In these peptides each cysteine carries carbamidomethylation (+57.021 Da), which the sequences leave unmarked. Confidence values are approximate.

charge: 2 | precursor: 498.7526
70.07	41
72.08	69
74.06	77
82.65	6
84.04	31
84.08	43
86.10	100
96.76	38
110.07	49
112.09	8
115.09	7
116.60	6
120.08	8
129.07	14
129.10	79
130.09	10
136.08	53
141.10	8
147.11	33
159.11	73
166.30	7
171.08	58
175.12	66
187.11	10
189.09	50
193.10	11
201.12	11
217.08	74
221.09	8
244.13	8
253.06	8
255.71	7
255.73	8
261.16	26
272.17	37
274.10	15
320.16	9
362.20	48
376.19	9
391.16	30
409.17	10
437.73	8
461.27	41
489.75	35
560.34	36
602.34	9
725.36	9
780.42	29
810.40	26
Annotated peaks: y1 at 147.11, y2 at 261.16, y3 at 362.20, y4 at 461.27, y5 at 560.34, y7 at 780.42, b2 at 217.08, b3 at 274.10, y1-18 at 129.10, y1-17 at 130.09, y2-17 at 244.13, a1 at 74.06, a2 at 189.09, p-18^2 at 489.75, int GY-28 at 193.10, int VT at 201.12, int GY at 221.09, int GYV at 320.16, V immonium at 72.08, K-17 immonium at 84.08, Y immonium at 136.08
Plausible peptides:
1) TDGYVVTNK [99%]
Elemental formula: C43H69N11O16
Calculated mass: 995.4924 Da
Share of listed intensity explained: 53%
Bond coverage: 7 of 8
Neutral mass: 995.491 Da
Residues the ladder does not order: T1-D2

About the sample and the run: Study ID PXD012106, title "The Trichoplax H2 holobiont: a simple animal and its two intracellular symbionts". The material is from Trichoplax sp. H2. Metaproteomics of whole Trichoplax H2 animals hosting two intracellular bacterial symbionts. Pooled samples of 10 or 30 individuals were analysed to characterise symbiont physiology. No experimental contrast between conditions is designed. Sample conditions: material: whole animals. Digestion protease: trypsin. Spectra from Q Exactive, fragmentation method HCD.